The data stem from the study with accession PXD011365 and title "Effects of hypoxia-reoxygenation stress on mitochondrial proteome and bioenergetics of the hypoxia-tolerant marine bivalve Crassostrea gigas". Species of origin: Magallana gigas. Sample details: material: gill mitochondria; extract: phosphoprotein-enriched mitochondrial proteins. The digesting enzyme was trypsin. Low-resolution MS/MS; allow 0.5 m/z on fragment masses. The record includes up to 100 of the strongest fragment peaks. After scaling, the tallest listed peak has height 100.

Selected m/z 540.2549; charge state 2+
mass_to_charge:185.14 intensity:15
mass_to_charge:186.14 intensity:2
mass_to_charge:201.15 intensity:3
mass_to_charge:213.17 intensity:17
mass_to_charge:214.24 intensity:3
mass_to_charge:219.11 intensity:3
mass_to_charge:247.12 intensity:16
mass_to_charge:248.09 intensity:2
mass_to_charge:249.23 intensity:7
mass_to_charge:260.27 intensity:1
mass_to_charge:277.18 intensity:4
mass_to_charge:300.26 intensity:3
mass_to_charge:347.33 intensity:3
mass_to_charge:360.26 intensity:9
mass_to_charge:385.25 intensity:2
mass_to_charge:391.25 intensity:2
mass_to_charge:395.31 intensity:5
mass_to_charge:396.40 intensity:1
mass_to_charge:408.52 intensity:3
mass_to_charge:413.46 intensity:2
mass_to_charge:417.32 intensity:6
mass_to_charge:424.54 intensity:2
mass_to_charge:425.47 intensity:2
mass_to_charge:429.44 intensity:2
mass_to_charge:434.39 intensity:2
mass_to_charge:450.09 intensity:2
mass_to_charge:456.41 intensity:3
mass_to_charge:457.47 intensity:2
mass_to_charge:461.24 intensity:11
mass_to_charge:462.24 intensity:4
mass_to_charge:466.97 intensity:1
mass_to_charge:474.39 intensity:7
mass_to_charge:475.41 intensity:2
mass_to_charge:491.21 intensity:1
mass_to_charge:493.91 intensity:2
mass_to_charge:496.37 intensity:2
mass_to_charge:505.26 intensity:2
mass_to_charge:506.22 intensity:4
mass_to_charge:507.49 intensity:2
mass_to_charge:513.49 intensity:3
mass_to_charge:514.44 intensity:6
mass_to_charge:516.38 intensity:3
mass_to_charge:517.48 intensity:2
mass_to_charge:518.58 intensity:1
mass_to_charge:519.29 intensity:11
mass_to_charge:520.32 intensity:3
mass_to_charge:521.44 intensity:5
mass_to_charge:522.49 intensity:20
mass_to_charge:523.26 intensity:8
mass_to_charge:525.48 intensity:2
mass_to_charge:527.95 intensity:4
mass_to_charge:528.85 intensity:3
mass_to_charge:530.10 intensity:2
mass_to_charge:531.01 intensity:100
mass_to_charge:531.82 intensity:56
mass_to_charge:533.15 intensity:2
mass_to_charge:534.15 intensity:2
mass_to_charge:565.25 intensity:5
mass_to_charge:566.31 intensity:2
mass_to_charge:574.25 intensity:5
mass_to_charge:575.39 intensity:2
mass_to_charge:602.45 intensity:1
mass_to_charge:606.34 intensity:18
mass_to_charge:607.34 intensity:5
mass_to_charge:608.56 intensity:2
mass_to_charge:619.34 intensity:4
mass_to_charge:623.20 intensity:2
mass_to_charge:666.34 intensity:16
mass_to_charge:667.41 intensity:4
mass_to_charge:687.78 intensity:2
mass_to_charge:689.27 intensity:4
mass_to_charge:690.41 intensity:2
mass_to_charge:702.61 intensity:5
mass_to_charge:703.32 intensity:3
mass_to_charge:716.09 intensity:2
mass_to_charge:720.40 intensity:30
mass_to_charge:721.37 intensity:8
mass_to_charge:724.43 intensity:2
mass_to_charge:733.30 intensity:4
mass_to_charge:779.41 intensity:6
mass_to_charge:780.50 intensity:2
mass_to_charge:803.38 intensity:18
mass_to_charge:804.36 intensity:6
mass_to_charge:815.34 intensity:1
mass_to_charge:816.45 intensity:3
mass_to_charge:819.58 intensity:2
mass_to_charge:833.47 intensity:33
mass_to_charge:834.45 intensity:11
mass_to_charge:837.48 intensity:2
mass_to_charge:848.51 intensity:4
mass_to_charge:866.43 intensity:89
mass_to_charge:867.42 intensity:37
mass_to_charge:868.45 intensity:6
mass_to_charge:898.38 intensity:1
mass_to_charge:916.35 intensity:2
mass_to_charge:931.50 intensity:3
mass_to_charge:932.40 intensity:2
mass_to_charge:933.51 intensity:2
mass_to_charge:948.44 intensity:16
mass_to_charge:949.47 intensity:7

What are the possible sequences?
MDLNSGDSIK (prob. 99%)

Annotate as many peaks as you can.
a2 at 219.11; b2 at 247.12; y3 at 347.33; b3 at 360.26; y5 at 519.29; y5 M+1 at 520.32; p-H2O++ at 531.01; y6 at 606.34; y6 M+1 at 607.34; y7-NH3 at 703.32; y7 at 720.40; y7 M+1 at 721.37; b7 at 733.30; b8-NH3 at 803.38; b8-NH3 M+1 at 804.36; y8-NH3 at 816.45; y8 at 833.47; y8 M+1 at 834.45; b9-NH3 at 916.35; y9-NH3 at 931.50; y9-NH3 M+1 at 932.40; b9 at 933.51; y9 at 948.44; y9 M+1 at 949.47

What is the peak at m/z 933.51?
m/z 933.51, ion b9, the first 9 residues (MDLNSGDSI), charge 1+.

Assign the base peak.
The peak at m/z 531.01 belongs to p-H2O++, i.e. the whole peptide after loss of water.